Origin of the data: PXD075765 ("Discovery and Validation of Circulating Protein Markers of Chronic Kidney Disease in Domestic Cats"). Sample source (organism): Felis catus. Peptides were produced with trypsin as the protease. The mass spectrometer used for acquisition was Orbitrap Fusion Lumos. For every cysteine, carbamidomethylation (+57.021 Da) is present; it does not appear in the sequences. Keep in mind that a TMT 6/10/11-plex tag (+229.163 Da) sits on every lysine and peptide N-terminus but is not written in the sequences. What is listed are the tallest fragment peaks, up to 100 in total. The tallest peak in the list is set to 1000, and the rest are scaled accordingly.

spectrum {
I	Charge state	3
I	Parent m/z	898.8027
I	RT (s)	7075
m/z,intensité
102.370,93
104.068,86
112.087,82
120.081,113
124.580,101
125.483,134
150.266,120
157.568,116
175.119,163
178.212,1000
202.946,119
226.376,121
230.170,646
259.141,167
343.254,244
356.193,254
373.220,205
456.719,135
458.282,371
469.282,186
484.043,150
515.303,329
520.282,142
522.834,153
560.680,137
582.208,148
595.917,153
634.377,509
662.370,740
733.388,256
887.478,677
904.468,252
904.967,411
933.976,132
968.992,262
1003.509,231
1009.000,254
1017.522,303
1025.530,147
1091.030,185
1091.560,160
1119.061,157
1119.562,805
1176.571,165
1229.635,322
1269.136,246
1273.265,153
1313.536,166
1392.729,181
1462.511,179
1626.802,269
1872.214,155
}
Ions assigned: [(175.12, "y1"), (373.22, "y3"), (887.48, "y7"), (1229.64, "y10"), (1119.06, "y20++"), (1176.57, "y21++"), (343.25, "b1"), (458.28, "b2"), (515.30, "b3"), (662.37, "b4"), (733.39, "b12++"), (904.47, "b15++"), (259.14, "y2-NH3"), (356.19, "y3-NH3"), (469.28, "y4-NH3"), (634.38, "a4"), (112.09, "R-NH3 immonium"), (120.08, "F immonium"), (230.17, "cleaved tag"), (904.97, "b15++ iso1")]
Candidate peptides:
#1 LDGFPPGRPSPDNLDQICLPTR, 0.90
Monoisotopic mass: 2693.3798 Da; Error: +2.4 ppm; Matched intensity: 48%; Bonds covered: 8 of 21; Taxon: Felis catus; Order taken from the database: P5-D12, N13-D15, Q16-L19, P20-T21